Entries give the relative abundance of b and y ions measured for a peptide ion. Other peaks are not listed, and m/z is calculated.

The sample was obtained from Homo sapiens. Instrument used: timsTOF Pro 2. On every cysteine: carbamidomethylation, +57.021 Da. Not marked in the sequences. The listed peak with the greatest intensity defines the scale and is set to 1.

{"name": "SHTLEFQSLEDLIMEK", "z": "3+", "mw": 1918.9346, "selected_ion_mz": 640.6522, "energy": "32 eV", "mass": [1077.55,439.23,877.43,407.20,568.27,748.39,439.22,715.34,522.26,843.40,1287.59,930.43,422.20,633.36,1205.61], "height": [1.000,0.908,0.745,0.735,0.735,0.673,0.663,0.643,0.592,0.500,0.418,0.398,0.367,0.357,0.092], "label": ["y9","b4","y7","y3","b5","y6","y7++","b6","b9++","b7","b11","b8","b7++","y5","y10"]}

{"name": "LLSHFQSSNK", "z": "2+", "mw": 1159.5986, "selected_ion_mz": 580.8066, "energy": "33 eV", "mass": [598.33,900.46,451.27,934.44,847.41,710.35,563.28], "height": [1.000,0.686,0.621,0.589,0.581,0.202,0.073], "label": ["b5","b8","b4","y8","y7","y6","y5"]}

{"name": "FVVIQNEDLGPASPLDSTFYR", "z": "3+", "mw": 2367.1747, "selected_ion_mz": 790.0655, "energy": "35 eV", "mass": [543.27,998.49,1115.57,901.44,673.33,891.42,655.82,834.40,712.36,346.21,499.75,1370.70,587.36,1085.53,830.44,1283.66,701.40,1011.99,1253.62,1058.55,338.18,627.31,788.36,945.47,485.25,1156.56,586.30,459.30,955.45,1111.06,1061.53,247.14,1310.64,1538.75], "height": [1.000,0.757,0.583,0.569,0.492,0.424,0.356,0.353,0.346,0.333,0.330,0.317,0.298,0.291,0.278,0.278,0.265,0.265,0.265,0.256,0.249,0.240,0.236,0.230,0.223,0.217,0.210,0.197,0.178,0.178,0.159,0.087,0.036,0.029], "label": ["y9++","y8","b10","y7","y5","y16++","y12++","y15++","y13++","b3","y8++","b13","b5","y9","b7","b12","b6","y18++","y11","b9","y2","y11++","y6","b8","y3","y10","y4","b4","y17++","y20++","y19++","b2","y12","y14"]}

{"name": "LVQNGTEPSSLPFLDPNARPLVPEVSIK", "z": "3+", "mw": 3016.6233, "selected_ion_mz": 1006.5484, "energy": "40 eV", "mass": [742.37,672.39,1339.21,1253.68,710.42,1138.64,898.01,1046.59,341.22,1019.02,1203.16,1126.57,613.33,455.26,1013.49], "height": [1.000,0.510,0.485,0.451,0.437,0.427,0.403,0.354,0.315,0.315,0.296,0.286,0.257,0.117,0.107], "label": ["b7","y6","y25++","y23++","y13++","y21++","y16++","y19++","b3","b19++","y22++","b11","b6","b4","b10"]}